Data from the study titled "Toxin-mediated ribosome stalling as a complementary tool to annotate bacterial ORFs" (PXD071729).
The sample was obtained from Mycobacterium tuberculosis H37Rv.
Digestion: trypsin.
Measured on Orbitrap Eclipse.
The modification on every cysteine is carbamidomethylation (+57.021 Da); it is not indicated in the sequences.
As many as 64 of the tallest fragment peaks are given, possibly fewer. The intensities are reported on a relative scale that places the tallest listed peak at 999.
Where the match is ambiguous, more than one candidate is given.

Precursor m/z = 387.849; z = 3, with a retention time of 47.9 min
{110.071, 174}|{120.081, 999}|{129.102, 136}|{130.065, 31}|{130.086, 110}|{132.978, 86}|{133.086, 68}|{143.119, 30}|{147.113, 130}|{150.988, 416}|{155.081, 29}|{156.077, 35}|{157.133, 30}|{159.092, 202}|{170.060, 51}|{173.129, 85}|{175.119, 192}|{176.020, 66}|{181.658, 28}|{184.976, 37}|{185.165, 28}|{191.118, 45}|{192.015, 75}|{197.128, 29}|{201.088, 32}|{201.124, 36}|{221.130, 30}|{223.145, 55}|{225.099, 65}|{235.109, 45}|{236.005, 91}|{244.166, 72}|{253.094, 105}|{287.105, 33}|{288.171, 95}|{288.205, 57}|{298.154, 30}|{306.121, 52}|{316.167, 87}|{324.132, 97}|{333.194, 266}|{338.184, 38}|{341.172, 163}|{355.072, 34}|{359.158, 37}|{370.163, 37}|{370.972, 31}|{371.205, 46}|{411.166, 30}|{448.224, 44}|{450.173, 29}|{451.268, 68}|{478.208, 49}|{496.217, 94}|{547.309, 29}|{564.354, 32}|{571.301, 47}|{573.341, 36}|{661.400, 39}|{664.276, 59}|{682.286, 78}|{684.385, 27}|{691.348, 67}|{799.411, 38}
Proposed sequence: FADHSGVDWK
Assignment confidence: 0.90
Alternative assignments: nothing close
Calculated monoisotopic mass: 1160.5251 Da
Intensity explained: 43%
Bonds covered: 4 of 9
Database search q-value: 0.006
Protein match: Murein polymerase (ponA2, A0A5R1Z6W3)
Location: 105-114
Species: Mycobacterium tuberculosis
Observed mass: 1160.525 Da
Peak annotations: 110.07 immonium H, 120.08 immonium F, 129.10 y1-H2O, 130.09 y1-NH3, 147.11 y1, 159.09 immonium W, 191.12 a2, 316.17 y2-NH3, 324.13 int(ADH), 333.19 y2, 359.16 int(SGVD), 448.22 y3, 691.35 y6